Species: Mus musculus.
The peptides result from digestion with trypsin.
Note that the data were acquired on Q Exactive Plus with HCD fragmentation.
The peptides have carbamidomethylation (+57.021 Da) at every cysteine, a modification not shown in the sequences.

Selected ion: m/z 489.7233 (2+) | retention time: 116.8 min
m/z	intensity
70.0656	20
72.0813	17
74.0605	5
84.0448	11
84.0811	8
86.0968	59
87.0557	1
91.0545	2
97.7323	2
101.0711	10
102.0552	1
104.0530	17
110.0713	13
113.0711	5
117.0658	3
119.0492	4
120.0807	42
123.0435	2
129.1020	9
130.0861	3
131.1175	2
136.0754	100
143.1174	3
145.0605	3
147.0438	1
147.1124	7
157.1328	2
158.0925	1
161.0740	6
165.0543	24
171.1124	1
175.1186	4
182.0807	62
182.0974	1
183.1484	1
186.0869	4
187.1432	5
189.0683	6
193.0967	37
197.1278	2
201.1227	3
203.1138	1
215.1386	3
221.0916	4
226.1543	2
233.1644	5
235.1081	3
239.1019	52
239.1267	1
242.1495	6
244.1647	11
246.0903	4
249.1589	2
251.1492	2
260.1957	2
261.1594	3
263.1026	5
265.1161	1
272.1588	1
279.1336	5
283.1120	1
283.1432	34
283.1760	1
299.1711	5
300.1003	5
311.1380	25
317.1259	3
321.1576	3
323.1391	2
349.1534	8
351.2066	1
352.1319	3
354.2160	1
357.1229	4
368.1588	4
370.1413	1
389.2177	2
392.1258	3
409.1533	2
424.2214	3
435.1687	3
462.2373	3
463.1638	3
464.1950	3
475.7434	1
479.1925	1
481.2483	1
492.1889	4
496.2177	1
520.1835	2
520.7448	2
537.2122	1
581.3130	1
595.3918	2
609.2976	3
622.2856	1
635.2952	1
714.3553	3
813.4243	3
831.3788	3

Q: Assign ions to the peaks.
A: 136.0754 [imm Y] | 182.0807 [y1] | 86.0968 [imm L/I] | 239.1019 [y2] | 120.0807 [imm F] | 283.1432 [a2] | 311.1380 [b2] | 104.0530 [imm M] | 84.0448 [imm Q-NH3] | 101.0711 [imm Q] | 161.0740 [internal GM-CO] | 189.0683 [internal GM] | 242.1495 [internal LQ] | 299.1711 [internal LQG] | 233.1644 [internal FL-CO] | 186.0869 [internal QG] | 221.0916 [y2-H2O] | 246.0903 [internal GMG] | 609.2976 [b5] | 424.2214 [b3] | 261.1594 [internal FL] | 352.1319 [y3-H2O] | 317.1259 [internal QGM] | 409.1533 [y4-H2O] | 389.2177 [internal FLQ] | 370.1413 [y3] | 158.0925 [internal QG-CO]

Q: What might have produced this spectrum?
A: YFLQGMGY
Confidence in the match: strong
Close rivals: none found

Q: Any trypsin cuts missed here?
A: Missed cleavages: none.

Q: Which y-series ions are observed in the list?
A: y1, y2 and y3.

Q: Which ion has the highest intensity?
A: m/z 136.0754 corresponds to imm Y, i.e. the immonium ion of tyrosine.